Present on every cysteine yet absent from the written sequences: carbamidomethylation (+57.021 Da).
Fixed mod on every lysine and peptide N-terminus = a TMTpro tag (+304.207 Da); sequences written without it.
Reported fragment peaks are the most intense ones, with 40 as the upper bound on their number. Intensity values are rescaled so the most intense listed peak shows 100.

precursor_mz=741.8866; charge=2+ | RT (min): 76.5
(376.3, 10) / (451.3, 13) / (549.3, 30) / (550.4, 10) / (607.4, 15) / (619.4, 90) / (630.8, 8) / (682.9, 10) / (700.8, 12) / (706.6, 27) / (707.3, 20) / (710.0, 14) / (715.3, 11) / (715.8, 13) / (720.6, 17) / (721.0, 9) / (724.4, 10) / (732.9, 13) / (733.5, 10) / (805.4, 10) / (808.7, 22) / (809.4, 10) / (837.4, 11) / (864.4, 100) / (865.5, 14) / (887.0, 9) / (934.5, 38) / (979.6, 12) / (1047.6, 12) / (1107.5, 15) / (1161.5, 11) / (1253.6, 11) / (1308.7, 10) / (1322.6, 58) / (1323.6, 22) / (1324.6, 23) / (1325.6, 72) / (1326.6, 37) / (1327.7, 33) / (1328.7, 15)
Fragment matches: y4 at 549.3, y6 at 864.4, y7 at 979.6, y8 at 1107.5, b1 at 376.3, b3 at 619.4, b4 at 805.4, b5 at 934.5, b6 at 1047.6, b7 at 1161.5, b8 at 1308.7, parent-H2O(2+) at 732.9, y4 iso1 at 550.4, y6 iso1 at 865.5
Candidate sequences:
1. AQDWELNFR 99%
Modified residues: only the fixed ones
Precursor error: -0.1 ppm
Matched intensity: 42%
Bonds covered: 8 of 8
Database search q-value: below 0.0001

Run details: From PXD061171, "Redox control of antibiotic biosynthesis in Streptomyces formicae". The origin of the sample is Streptomyces formicae. Conditions of this sample: material: whole-cell biomass; medium: SFM agar; time: 5 days growth. Protease used: trypsin. These are CID spectra acquired on Orbitrap Eclipse. Fragment m/z values are accurate only to about 0.5.